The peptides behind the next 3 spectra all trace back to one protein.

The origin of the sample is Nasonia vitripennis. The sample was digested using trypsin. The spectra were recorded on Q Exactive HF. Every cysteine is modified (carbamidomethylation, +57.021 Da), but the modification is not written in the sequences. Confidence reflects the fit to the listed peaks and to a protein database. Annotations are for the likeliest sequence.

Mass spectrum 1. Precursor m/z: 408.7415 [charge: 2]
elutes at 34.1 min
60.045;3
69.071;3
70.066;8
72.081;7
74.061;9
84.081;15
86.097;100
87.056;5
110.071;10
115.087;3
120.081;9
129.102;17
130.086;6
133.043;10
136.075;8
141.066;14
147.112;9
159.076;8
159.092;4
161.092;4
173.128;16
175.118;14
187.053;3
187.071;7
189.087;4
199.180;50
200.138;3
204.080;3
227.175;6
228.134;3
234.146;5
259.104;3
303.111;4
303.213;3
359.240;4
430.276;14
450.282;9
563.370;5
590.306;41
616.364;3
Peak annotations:
86.097  L/I immonium
133.043  C(cam) immonium
175.118  y1
199.180  a2
227.175  b2
303.111  int(CAA)
359.240  y3
430.276  y4
590.306  y5
Peptide: IICAALR
Match probability: 98%

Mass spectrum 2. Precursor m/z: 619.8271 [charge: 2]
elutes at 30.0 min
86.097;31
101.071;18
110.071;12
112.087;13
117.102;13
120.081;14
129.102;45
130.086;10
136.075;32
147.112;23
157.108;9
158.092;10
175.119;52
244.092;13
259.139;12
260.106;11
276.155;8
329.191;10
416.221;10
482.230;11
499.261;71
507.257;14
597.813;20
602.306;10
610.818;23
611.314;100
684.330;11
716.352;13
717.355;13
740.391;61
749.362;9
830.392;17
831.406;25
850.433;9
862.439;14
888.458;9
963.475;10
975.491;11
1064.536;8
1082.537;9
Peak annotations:
86.097  L/I immonium
112.087  R-NH3 immonium
136.075  Y immonium
157.108  y1-H2O
158.092  y1-NH3
175.119  y1
259.139  y2-NH3
482.230  b4-NH3
499.261  b4
610.818  precursor-H2O^2
611.314  precursor-NH3^2
740.391  y6
749.362  b6
862.439  b7
1064.536  b9
1082.537  y9
Peptide: RLNDYSLTTR
Match probability: 99%
Probable second peptide in the scan: GGGKPESAQASGPNISCLK/3 at m/z 619.98, with y1 147.112, y4 507.257, b8 684.330, y8 888.458, y9 975.491

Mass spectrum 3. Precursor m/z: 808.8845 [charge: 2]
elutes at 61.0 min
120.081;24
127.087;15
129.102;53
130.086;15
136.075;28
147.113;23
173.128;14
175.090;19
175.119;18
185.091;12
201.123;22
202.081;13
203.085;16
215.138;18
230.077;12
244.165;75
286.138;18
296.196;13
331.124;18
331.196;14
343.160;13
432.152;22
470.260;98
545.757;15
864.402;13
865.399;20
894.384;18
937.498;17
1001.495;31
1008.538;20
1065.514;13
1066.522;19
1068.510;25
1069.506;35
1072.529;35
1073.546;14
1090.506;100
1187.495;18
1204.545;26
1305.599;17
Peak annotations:
129.102  y1-H2O
130.086  y1-NH3
147.113  y1
175.090  a2
203.085  b2
244.165  y2
343.160  int(NDL)
432.152  b4
470.260  y4
937.498  y9-CH4SO
1001.495  y9
1008.538  y10-CH4SO
1072.529  y10
Peptide: AMNDLAGM[Oxidation]DLVPEPK
Match probability: 99%

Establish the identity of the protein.
Cytochrome c oxidase subunit 5A, mitochondrial (100114682, A0A7M6W8F7).

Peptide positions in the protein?
AMNDLAGMDLVPEPK (62-76), IICAALR (77-83), RLNDYSLTTR (87-96).

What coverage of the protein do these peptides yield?
32 of 151 residues; coverage 21%.